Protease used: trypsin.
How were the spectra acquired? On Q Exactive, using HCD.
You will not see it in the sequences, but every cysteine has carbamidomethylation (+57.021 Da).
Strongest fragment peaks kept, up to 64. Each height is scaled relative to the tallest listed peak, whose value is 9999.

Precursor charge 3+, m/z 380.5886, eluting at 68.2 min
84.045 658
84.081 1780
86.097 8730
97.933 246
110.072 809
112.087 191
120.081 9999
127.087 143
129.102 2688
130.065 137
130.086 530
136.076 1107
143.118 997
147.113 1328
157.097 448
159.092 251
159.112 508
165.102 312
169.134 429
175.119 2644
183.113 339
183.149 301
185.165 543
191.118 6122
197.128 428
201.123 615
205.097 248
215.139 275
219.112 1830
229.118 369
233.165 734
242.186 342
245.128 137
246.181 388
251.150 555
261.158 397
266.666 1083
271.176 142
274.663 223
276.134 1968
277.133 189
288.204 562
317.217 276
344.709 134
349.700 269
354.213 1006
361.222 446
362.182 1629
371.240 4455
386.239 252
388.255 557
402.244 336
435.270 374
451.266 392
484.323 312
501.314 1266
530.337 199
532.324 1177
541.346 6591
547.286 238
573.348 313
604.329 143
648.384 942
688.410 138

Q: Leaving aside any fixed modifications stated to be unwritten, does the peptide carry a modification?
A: Negative.

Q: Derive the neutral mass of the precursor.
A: 1138.744 Da, calculated as (m/z − 1.00728) × 3.

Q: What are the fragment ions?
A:
147.113 y1+ +K
246.181 y2+ +V
317.217 y3+ +A
159.112 y3++
388.255 y4+ +A
242.186 b2+ +LK
129.102 y1-H2O+
130.086 y1-NH3+
84.045 imm Q-NH3
84.081 imm K-NH3
86.097 imm L/I

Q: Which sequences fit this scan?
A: LKVGLQIAAVK
Reliability: 99%
Further peaks fit a co-eluting peptide: AFGIPVR (2+, m/z 380.23): y1+ 175.119, b2+ 219.112, b3+ 276.134, y3+ 371.240, y4+ 484.323, y5+ 541.346, y6+ 688.410